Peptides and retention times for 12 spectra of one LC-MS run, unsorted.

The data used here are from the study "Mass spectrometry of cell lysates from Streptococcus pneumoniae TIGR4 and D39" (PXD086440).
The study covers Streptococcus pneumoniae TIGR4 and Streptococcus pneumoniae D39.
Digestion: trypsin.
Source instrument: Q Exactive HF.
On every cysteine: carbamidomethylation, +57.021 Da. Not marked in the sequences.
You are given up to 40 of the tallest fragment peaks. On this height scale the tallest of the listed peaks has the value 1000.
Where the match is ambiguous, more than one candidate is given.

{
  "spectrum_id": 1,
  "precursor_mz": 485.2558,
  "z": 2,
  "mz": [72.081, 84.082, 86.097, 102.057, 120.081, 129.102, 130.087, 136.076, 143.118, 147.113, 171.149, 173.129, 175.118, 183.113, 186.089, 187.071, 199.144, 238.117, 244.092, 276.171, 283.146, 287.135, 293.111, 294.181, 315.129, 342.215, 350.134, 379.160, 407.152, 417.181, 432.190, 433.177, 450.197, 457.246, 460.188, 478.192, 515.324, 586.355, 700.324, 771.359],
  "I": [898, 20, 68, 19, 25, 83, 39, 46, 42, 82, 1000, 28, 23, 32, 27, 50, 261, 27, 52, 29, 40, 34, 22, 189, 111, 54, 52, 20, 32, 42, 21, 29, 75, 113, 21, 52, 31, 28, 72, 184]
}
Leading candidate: VVAGGEYFK (confidence 99%)
Marked peaks: V immonium (72.08), K-NH3 immonium (84.08), F immonium (120.08), y1-H2O (129.10), y1-NH3 (130.09), Y immonium (136.08), y1 (147.11), a2 (171.15), int(AGG) (186.09), int(GE) (187.07), b2 (199.14), int(GGE) (244.09), y2-H2O (276.17), int(EY) (293.11), y2 (294.18), int(AGGE) (315.13), int(GEY) (350.13), int(GGEY) (407.15), y3 (457.25), y6 (700.32), y7 (771.36)
Eluted at 50.8 min

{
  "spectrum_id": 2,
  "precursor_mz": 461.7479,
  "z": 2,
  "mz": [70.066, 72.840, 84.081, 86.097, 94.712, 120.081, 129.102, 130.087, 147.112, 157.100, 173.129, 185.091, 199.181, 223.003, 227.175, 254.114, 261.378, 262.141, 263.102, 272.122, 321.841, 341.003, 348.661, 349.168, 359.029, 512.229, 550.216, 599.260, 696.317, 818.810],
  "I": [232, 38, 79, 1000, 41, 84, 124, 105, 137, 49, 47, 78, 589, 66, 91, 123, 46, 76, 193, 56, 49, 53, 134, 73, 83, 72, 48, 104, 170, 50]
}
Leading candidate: IIPSSYDK (confidence 99%)
Marked peaks: P immonium (70.07), K-NH3 immonium (84.08), L/I immonium (86.10), y1-H2O (129.10), y1-NH3 (130.09), y1 (147.11), int(PS) (185.09), a2 (199.18), b2 (227.18), int(PSS-H2O) (254.11), y2 (262.14), int(PSS) (272.12), y6++ (348.66), y4 (512.23), int(PSSYD) (550.22), y5 (599.26), y6 (696.32)
Eluted at 43.6 min

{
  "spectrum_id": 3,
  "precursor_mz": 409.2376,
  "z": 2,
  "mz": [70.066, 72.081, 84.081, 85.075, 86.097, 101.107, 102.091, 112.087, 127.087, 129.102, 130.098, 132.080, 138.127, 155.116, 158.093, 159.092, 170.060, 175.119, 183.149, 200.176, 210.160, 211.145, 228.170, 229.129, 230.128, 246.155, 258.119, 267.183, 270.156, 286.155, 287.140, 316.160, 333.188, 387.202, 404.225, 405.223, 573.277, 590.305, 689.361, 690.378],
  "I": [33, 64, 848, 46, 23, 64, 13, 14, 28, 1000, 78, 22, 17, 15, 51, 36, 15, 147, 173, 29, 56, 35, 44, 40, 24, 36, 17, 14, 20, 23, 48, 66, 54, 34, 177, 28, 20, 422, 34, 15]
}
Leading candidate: KVWASAR (confidence 99%)
Marked peaks: V immonium (72.08), K-NH3 immonium (84.08), a1 (101.11), R-NH3 immonium (112.09), y1-NH3 (158.09), W immonium (159.09), y1 (175.12), a2 (200.18), b2-H2O (210.16), b2-NH3 (211.15), b2 (228.17), y2-NH3 (229.13), y2 (246.16), y5-NH3++ (287.14), y3-NH3 (316.16), y3 (333.19), y4-NH3 (387.20), y4 (404.23), y5-NH3 (573.28), y5 (590.31)
Eluted at 35.5 min

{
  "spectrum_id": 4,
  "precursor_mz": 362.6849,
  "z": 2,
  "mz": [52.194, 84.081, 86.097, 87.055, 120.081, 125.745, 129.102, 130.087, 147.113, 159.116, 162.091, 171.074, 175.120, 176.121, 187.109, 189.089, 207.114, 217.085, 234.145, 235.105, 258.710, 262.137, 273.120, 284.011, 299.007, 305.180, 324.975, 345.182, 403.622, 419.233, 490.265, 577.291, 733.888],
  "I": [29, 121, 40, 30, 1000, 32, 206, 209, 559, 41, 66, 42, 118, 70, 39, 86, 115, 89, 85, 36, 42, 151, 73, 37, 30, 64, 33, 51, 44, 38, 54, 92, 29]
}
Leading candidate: FSANASK (confidence 99%)
Marked peaks: K-NH3 immonium (84.08), N immonium (87.06), F immonium (120.08), y1-H2O (129.10), y1-NH3 (130.09), y1 (147.11), a2 (207.11), y2 (234.15), b2 (235.11), int(SAN) (273.12), y3 (305.18), y4 (419.23), y5 (490.27), y6 (577.29)
Eluted at 29.2 min

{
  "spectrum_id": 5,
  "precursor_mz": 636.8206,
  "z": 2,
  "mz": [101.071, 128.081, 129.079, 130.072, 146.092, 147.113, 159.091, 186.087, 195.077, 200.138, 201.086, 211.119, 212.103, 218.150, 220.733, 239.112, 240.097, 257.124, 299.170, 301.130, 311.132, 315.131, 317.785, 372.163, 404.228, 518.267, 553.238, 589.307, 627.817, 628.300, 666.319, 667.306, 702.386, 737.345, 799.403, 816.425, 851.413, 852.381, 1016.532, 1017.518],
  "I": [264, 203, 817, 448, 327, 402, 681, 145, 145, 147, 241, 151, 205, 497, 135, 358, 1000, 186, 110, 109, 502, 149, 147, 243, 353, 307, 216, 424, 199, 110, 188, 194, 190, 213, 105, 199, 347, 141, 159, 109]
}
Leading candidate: QQAENLANWAK (confidence 99%)
Marked peaks: a1 (101.07), y1 (147.11), W immonium (159.09), int(AN) (186.09), y2-H2O (200.14), int(AE) (201.09), y2 (218.15), b2-H2O (239.11), b2-NH3 (240.10), b2 (257.12), int(NLA) (299.17), int(NW) (301.13), b3-NH3 (311.13), int(AEN) (315.13), int(ANW) (372.16), y3 (404.23), y4 (518.27), b5-H2O (553.24), y5 (589.31), p-H2O++ (627.82), p-NH3++ (628.30), b6-H2O (666.32), b6-NH3 (667.31), y6 (702.39), b7-H2O (737.35), y7-NH3 (799.40), y7 (816.43), b8-H2O (851.41), b8-NH3 (852.38), y9 (1016.53)
Eluted at 56.5 min

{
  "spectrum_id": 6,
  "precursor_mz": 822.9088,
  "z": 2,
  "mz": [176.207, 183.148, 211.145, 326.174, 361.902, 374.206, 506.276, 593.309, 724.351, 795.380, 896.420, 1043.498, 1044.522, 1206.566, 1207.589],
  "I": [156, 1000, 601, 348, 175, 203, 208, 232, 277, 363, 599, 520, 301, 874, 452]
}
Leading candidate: DLPIYFTAMSPSFR (confidence 99%)
Marked peaks: int(LP-CO) (183.15), int(LP) (211.15), b3 (326.17), y4 (506.28), y5 (593.31), y6 (724.35), y7 (795.38), y9 (1043.50), y10 (1206.57)
Eluted at 84.0 min

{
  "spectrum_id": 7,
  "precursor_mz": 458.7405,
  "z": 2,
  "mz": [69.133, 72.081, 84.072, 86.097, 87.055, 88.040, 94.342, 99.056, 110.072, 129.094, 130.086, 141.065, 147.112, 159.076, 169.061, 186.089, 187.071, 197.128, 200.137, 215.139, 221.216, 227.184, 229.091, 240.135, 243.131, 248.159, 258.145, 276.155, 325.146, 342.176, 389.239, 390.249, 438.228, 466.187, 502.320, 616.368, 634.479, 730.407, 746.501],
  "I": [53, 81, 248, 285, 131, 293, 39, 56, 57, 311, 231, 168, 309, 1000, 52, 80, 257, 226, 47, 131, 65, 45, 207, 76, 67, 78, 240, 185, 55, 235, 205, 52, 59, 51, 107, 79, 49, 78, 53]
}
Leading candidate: DANNLLEK (confidence 99%)
Marked peaks: L/I immonium (86.10), N immonium (87.06), a1 (88.04), y1-NH3 (130.09), y1 (147.11), a2 (159.08), b2-H2O (169.06), b2 (187.07), int(LE-CO) (215.14), int(NN) (229.09), int(LE) (243.13), y2-H2O (258.15), y2 (276.16), int(NNL) (342.18), y3 (389.24), y4 (502.32), y5 (616.37), y6 (730.41)
Eluted at 44.9 min

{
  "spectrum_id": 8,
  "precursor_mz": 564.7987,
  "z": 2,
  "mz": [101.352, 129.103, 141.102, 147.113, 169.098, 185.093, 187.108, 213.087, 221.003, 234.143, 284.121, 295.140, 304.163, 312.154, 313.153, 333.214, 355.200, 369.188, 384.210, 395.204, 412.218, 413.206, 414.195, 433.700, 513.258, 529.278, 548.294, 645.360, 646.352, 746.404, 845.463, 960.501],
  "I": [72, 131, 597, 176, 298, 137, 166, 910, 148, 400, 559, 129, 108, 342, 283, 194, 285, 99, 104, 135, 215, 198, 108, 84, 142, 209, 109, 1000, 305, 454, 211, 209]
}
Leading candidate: APDVTPSQVSK (confidence 99%)
Marked peaks: y1-H2O (129.10), a2 (141.10), y1 (147.11), b2 (169.10), int(PS) (185.09), int(VS) (187.11), int(PD) (213.09), y2 (234.14), b3 (284.12), int(PDV) (312.15), y3 (333.21), int(PSQV) (412.22), int(PDVT) (413.21), int(TPSQ) (414.20), y10++ (529.28), y5 (548.29), y6 (645.36), y7 (746.40), y8 (845.46), y9 (960.50)
Eluted at 42.1 min

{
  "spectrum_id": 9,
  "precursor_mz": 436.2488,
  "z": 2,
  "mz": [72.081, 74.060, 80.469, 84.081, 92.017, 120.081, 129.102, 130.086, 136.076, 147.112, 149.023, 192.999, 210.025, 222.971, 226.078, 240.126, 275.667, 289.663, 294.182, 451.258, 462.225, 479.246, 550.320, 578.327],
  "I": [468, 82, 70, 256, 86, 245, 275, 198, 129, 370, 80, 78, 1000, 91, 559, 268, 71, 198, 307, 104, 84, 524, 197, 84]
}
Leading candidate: RGQHVFK (confidence 90%)
Marked peaks: V immonium (72.08), K-NH3 immonium (84.08), F immonium (120.08), y1-H2O (129.10), y1-NH3 (130.09), y1 (147.11), b4++ (240.13), b5++ (289.66), y2 (294.18), b4-NH3 (462.23), b4 (479.25), a5 (550.32), b5 (578.33)
Eluted at 29.2 min

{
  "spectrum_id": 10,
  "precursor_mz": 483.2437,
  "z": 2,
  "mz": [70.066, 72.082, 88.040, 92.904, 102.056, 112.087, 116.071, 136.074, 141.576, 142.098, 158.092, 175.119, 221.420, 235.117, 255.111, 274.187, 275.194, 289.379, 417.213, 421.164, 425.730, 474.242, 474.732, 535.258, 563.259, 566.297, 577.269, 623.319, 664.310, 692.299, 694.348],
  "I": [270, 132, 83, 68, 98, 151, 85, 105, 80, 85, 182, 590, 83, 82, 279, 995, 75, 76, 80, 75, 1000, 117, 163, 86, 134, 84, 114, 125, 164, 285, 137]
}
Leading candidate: DRAGYEVR (confidence 99%)
Marked peaks: V immonium (72.08), a1 (88.04), E immonium (102.06), R-NH3 immonium (112.09), Y immonium (136.07), y1-NH3 (158.09), y1 (175.12), b2-NH3 (255.11), y2 (274.19), y7-NH3++ (417.21), y7++ (425.73), p-H2O++ (474.24), p-NH3++ (474.73), b5 (563.26), y4 (566.30), y5 (623.32), b6 (692.30), y6 (694.35)
Eluted at 22.2 min

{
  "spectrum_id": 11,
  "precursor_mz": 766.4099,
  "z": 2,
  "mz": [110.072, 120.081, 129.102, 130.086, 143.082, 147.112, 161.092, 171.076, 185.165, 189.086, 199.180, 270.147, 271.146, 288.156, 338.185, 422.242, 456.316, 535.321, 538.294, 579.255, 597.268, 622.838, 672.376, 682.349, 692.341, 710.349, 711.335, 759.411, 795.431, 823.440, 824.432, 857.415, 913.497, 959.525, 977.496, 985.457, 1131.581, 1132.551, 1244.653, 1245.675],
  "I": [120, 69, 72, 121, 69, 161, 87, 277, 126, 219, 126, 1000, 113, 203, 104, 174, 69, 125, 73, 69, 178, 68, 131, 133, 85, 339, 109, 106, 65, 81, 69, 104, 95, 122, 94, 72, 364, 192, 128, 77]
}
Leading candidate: STVIGDSLSHIFQK (confidence 99%)
Marked peaks: H immonium (110.07), F immonium (120.08), y1-H2O (129.10), y1-NH3 (130.09), y1 (147.11), a2 (161.09), b2-H2O (171.08), b2 (189.09), b3-H2O (270.15), b3 (288.16), y3 (422.24), y4 (535.32), y11++ (622.84), y5 (672.38), y6 (759.41), y8 (959.53), y10 (1131.58), y11 (1244.65)
Eluted at 75.8 min

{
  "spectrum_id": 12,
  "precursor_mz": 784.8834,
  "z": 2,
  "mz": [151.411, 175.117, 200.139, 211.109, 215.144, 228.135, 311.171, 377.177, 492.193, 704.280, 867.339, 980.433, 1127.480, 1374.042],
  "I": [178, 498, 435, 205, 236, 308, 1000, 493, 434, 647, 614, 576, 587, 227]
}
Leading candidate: NLTLFLYPDDSDR (confidence 99%)
Marked peaks: y1 (175.12), a2 (200.14), b2-NH3 (211.11), b2 (228.14), b3-H2O (311.17), y3 (377.18), y4 (492.19), y6 (704.28), y7 (867.34), y8 (980.43), y9 (1127.48)
Eluted at 76.8 min